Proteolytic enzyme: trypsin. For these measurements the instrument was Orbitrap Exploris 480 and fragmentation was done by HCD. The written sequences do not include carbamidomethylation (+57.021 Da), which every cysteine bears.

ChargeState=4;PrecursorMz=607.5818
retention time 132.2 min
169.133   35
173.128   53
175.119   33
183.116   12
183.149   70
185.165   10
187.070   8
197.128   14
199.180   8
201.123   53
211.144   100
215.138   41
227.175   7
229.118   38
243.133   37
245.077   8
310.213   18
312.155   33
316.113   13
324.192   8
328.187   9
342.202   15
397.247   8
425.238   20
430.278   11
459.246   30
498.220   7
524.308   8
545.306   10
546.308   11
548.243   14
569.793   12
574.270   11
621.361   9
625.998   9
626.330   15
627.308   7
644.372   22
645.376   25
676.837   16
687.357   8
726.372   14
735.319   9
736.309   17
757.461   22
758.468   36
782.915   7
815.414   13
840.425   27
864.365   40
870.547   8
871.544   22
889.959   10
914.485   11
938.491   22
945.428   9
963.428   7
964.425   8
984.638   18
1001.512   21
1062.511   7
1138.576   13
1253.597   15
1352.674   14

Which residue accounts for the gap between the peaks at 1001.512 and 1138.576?
The observed gap, 137.064, agrees with the residue mass of histidine (H), 137.059.

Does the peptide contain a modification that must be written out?
No reportable modification.

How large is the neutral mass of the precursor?
That works out to 2426.298 Da: (m/z − 1.00728) × 4.

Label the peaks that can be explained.
175.119 (y(1)); 459.246 (y(3)); 574.270 (y(4)); 687.357 (y(5)); 815.414 (y(6)); 914.485 (y(7)); 1001.512 (y(8)); 1138.576 (y(9)); 569.793 (y(9)++); 1253.597 (y(10)); 627.308 (y(10)++); 1352.674 (y(11)); 676.837 (y(11)++); 726.372 (y(12)++); 782.915 (y(13)++); 840.425 (y(14)++); 889.959 (y(15)++); 938.491 (y(16)++); 625.998 (y(16)+++); 243.133 (b(2)); 215.138 (a(2)); 310.213 (internal-PLV); 312.155 (internal-PVD); 328.187 (internal-VDL); 425.238 (internal-PVDL); 524.308 (internal-PVDLV); 621.361 (internal-PLVPVD); 626.330 (y(16)+++ isotope)

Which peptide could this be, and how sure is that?
IEPLVPVDLVVDHSVQIDHFR 99%
Probable second peptide in the scan: EVLLLVDALAR, 2+, precursor 606.37. Ions: 229.118 (b(2)); 342.202 (b(3)); 430.278 (y(4)); 545.306 (y(5)); 644.372 (y(6)); 757.461 (y(7))